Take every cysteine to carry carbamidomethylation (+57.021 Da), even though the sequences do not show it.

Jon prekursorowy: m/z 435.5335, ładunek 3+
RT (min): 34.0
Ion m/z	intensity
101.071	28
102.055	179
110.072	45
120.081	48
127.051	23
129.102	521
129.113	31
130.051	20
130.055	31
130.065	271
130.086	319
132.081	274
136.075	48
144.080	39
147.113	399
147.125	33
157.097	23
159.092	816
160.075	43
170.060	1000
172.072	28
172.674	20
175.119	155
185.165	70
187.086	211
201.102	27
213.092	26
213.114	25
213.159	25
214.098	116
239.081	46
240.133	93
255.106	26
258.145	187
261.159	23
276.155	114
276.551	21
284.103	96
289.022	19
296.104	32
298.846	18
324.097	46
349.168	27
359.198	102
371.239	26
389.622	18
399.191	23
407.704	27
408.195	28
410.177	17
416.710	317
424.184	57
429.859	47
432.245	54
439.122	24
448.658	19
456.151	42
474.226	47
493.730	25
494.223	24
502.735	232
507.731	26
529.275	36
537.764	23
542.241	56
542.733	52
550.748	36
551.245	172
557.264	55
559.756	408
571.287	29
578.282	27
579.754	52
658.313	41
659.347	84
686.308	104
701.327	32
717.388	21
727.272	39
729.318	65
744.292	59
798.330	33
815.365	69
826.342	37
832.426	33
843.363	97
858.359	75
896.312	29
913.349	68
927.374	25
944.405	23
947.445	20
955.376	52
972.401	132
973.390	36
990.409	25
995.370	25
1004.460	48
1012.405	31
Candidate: WNGDDREGVEK (confidence 99%)
Chemical formula: C54H81N17O21; Precursor mass error: -0.5 ppm; Explained intensity: 50%; Bond coverage: 8 of 10; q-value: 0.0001; Source protein: Unconventional myosin-Ia (Myo1a, O88329); Residues: 649-659; Precursor neutral mass: 1303.579 Da; Residues whose order the peaks leave open: R6-E7, G8-V9
Fragment matches: 147.113 is y1; 276.155 is y2; 432.245 is y4; 717.388 is y6; 359.198 is y6++; 832.426 is y7; 416.710 is y7++; 947.445 is y8; 474.226 is y8++; 1004.460 is y9; 502.735 is y9++; 559.756 is y10++; 129.102 is y1-H2O; 130.086 is y1-NH3; 258.145 is y2-H2O; 407.704 is y7-H2O++; 408.195 is y7-NH3++; 493.730 is y9-H2O++; 494.223 is y9-NH3++; 550.748 is y10-H2O++; 551.245 is y10-NH3++; 284.103 is b2-NH3; 456.151 is b4-NH3; 727.272 is b6-NH3; 913.349 is b8-NH3; 1012.405 is b9-NH3; 429.859 is prec-NH3+++; 157.097 is int(GV); 172.072 is int(NG); 102.055 is immonium E; 129.113 is immonium R; 159.092 is immonium W

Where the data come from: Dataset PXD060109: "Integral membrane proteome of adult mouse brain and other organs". Taxon: Mus musculus. Proteolytic enzyme: trypsin.